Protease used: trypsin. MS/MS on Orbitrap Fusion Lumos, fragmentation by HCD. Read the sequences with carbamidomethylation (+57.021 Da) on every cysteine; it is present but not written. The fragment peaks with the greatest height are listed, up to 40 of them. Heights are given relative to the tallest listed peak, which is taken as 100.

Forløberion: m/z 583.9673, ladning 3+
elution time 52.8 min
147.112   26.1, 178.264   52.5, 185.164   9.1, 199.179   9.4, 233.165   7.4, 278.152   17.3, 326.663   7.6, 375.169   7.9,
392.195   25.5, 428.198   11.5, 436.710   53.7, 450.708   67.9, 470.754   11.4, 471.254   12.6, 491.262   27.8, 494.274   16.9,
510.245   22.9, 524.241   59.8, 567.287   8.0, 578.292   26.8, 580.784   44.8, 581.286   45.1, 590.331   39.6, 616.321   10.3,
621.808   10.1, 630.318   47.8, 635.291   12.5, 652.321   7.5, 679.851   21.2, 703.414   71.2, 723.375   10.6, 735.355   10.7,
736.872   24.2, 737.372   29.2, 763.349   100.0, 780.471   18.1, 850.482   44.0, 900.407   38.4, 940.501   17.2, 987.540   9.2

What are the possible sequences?
YREWQHFLVVNMK (confidence 99%)

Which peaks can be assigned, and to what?
147.112 [y1], 278.152 [y2], 392.195 [y3], 491.262 [y4], 590.331 [y5], 703.414 [y6], 850.482 [y7], 987.540 [y8], 494.274 [y8++], 635.291 [b4], 763.349 [b5], 900.407 [b6], 450.708 [b6++], 524.241 [b7++], 580.784 [b8++], 630.318 [b9++], 679.851 [b10++], 736.872 [b11++], 375.169 [y3-NH3], 621.808 [b9-NH3++], 735.355 [a5], 578.292 [p-NH3+++], 581.286 [b8++ M+1], 737.372 [b11++ M+1]

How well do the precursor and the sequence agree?
Referenced to the computed m/z of 583.9680, the error is -1.1 ppm.